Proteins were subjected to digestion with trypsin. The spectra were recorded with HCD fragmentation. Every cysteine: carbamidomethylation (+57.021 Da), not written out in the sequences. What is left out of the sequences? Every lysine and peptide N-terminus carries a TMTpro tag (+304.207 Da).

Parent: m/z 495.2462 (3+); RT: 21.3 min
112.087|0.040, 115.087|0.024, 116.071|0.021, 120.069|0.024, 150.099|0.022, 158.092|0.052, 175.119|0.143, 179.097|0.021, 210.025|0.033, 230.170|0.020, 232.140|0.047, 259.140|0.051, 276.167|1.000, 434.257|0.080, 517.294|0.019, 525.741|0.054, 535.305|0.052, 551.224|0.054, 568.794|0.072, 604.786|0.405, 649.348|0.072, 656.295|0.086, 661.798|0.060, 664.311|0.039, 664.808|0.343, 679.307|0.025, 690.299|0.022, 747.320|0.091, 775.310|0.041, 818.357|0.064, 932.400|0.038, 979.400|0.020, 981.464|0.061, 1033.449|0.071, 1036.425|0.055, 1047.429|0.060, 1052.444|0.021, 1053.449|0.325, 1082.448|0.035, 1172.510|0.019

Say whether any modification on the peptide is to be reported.
No reportable modification.

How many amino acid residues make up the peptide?
The peptide is 10 residues long.

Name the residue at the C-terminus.
Arginine, R.

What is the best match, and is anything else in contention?
ETNAGRCDTR
How sure: 0.99

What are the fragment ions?
immonium R-NH3 (112.087) | y1-NH3 (158.092) | y1 (175.119) | y2-NH3 (259.140) | y2 (276.167) | b1 (434.257) | b2-H2O (517.294) | y9^2 (525.741) | b2 (535.305) | y4 (551.224) | b8^2 (604.786) | b3 (649.348) | y5-NH3 (690.299) | y6-NH3 (747.320) | y7-NH3 (818.357) | y8-NH3 (932.400) | y9-NH3 (1033.449)

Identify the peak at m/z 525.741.
The peak at m/z 525.741 belongs to y9^2, i.e. the last 9 residues (TNAGRCDTR), charge 2+.

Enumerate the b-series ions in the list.
b1, b2, b3 and b8.

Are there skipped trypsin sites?
1, located after R6.